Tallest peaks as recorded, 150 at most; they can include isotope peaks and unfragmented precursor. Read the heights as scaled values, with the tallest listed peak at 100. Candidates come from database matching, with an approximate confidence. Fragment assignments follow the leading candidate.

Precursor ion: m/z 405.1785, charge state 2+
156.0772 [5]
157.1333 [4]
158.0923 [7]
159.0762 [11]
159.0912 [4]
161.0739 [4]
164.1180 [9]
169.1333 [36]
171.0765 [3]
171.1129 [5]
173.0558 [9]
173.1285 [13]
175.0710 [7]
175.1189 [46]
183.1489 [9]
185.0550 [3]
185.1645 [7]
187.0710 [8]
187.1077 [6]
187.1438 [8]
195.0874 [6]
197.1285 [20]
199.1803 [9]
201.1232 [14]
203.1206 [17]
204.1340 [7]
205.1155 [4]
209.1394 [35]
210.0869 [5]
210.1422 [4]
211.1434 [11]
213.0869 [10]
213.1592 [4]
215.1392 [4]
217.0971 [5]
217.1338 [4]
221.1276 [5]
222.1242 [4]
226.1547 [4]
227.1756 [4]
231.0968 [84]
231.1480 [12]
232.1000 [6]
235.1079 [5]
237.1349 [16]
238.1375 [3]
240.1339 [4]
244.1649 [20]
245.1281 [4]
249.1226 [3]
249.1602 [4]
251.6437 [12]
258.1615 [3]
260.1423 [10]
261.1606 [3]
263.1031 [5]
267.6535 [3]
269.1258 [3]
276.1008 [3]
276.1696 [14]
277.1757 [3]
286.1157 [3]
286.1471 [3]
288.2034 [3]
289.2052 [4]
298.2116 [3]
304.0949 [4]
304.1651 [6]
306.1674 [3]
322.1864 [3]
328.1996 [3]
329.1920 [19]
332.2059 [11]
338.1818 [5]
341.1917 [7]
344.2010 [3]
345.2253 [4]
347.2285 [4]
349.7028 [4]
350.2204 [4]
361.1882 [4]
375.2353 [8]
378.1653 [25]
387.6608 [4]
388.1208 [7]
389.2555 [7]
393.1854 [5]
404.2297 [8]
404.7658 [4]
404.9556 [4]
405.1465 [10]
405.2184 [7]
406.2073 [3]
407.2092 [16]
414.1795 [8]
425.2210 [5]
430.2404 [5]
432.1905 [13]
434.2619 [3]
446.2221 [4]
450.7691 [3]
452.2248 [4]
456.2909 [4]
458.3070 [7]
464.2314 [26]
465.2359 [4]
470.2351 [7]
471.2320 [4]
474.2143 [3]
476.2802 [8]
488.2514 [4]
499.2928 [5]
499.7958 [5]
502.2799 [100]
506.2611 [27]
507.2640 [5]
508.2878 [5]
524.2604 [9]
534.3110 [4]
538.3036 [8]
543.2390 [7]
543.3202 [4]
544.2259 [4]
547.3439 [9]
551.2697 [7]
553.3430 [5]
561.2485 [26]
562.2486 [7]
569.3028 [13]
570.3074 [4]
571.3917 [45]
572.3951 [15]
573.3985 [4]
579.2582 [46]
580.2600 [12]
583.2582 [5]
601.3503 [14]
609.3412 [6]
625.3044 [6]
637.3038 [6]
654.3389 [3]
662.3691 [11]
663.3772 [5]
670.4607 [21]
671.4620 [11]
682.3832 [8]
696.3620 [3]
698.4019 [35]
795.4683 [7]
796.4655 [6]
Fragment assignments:
231.0968: y_2 +PD
378.1653: y_3 +F
506.2611: y_4 +K
637.3038: y_5 +M
173.0558: b_2 +DG
304.0949: b_3 +M
432.1905: b_4 +K
579.2582: b_5 +F
213.0869: y_2-H2O
488.2514: y_4-H2O
414.1795: b_4-H2O
561.2485: b_5-H2O
276.1008: a_3
407.2092: internal-MKF
464.2314: internal-GMKF
232.1000: y_2 isotope
465.2359: internal-GMKF isotope
507.2640: y_4 isotope
562.2486: b_5-H2O isotope
580.2600: b_5 isotope
Sequence: DGMKFPD
Confidence in the match: fairly high, 85%
Mods: none | Intensity explained: 23% | Bonds covered: 4 of 6 | Measured neutral mass: 808.342 Da | Residues the ladder does not order: D1-G2, P6-D7

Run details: Species: Nicotiana benthamiana. Recorded for this sample: material: leaf; treatment: AZD-8055 (TOR inhibitor); dose: 10 µM. Proteolysis was carried out with trypsin. MS2 spectra: HCD, acquired on Q Exactive.